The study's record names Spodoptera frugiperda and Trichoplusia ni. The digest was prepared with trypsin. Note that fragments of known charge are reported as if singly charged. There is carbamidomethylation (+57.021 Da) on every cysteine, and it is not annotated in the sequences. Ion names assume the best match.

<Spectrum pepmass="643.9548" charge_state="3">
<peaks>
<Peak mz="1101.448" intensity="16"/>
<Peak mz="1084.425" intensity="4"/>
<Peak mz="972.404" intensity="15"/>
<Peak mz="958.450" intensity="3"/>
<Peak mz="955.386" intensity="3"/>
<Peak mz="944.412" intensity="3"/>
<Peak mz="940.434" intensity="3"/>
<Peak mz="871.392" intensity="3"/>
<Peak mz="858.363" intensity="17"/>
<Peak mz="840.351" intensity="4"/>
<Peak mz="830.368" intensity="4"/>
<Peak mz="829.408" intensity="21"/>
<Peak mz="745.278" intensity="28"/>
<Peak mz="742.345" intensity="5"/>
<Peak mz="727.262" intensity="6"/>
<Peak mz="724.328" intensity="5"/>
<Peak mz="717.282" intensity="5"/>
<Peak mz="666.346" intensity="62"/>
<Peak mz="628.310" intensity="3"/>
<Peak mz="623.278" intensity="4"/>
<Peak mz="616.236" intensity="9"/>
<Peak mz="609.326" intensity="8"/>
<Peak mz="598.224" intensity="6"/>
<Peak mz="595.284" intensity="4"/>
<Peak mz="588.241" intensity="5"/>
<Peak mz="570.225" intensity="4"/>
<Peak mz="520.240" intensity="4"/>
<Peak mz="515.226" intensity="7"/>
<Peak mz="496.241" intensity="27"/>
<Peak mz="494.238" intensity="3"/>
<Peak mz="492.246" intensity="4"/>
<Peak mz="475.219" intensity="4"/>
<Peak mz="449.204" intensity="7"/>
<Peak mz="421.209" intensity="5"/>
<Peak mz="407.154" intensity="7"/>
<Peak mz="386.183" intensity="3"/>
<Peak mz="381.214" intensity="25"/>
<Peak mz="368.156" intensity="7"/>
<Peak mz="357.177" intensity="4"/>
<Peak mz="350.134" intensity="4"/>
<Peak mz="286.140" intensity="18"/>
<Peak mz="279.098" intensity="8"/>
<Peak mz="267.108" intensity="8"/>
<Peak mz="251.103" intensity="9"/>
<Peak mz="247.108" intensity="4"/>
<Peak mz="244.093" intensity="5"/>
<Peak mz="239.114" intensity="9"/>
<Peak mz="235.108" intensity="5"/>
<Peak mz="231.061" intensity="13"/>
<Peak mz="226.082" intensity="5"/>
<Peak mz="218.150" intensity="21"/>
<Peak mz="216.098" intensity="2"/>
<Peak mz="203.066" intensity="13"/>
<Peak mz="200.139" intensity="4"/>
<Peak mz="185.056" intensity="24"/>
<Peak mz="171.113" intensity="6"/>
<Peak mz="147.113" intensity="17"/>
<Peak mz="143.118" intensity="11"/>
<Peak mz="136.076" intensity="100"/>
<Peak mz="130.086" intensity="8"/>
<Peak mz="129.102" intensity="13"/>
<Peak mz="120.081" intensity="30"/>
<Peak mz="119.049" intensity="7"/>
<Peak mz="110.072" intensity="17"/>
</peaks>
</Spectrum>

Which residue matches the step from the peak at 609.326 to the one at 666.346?
Observed difference: 57.020. Matching residue: glycine (G). Residue mass: 57.021.

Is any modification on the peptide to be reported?
The answer is no.

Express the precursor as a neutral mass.
The neutral mass is 1928.843 Da, from (m/z − 1.00728) × 3.

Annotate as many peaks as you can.
110.072  immonium H
120.081  immonium F
129.102  y1-18
130.086  y1-17
136.076  immonium Y
143.118  int(GI-28)
147.113  y1
171.113  int(GI)
200.139  y2-18
203.066  a2
216.098  int(NE-28)
218.150  y2
226.082  int(NE-18)
231.061  b2
235.108  int(YA)
239.114  int(TH)
244.093  int(NE)
251.103  int(DY-28)
267.108  int(HE)
279.098  int(DY)
286.140  int(GID)
350.134  a3
357.177  int(ELN)
368.156  int(THE)
381.214  y3
386.183  int(FTH)
407.154  int(NEY)
449.204  int(YGID)
494.238  int(HELN)
496.241  y4
515.226  int(FTHE)
520.240  int(LNEY)
588.241  a5
598.224  b5-18
609.326  y5
616.236  b5
666.346  y6
717.282  a6
727.262  b6-18
745.278  b6
829.408  y7
830.368  a7
840.351  b7-18
858.363  b7
940.434  y8-18
944.412  a8
955.386  b8-17
958.450  y8
972.404  b8
1084.425  b9-17
1101.448  b9

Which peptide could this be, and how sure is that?
1. DDFTHELNEYGIDYAK, 0.99